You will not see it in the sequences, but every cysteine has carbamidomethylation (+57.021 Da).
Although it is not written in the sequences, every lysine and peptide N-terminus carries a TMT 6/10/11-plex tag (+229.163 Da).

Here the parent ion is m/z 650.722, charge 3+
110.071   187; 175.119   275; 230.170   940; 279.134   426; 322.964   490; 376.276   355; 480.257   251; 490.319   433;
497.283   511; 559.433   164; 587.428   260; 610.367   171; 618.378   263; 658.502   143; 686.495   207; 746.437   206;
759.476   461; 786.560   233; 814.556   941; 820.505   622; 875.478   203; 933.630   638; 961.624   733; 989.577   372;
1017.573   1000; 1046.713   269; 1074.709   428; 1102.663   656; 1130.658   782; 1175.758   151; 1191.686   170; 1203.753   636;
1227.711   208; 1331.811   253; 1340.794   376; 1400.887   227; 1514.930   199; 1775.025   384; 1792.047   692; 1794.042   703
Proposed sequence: GKDGSNLPILPPQR
ID confidence: 0.99
PTMs: only the fixed ones; Calculated mass: 1949.1464 Da; Explained intensity: 41%; Source protein: Myoferlin (MYOF, Q9NZM1); Measured neutral mass: 1949.144 Da; Order not shown by the fragments: G1-D3, G4-N6, P11-Q13
Labelled peaks:
m/z 175.119: y1
m/z 230.170: whole tag
m/z 480.257: y4-NH3
m/z 497.283: y4
m/z 610.367: y5
m/z 759.476: b3
m/z 820.505: y7
m/z 989.577: a6
m/z 1017.573: b6
m/z 1102.663: a7
m/z 1130.658: b7
m/z 1191.686: y11
m/z 1227.711: b8
m/z 1340.794: b9

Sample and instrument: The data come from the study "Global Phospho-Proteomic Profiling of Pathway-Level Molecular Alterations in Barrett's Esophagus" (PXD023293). The specimen is from Homo sapiens. Recorded for this sample: material: esophageal biopsy; multiplexed: Barrett's esophagus, paired adjacent normal and non-Barrett's control biopsies. For digestion, trypsin was used. The mass spectrometer was Q Exactive HF-X. Peaks come from MaxQuant's processed lists, in which most multiply charged fragments are given as 1+.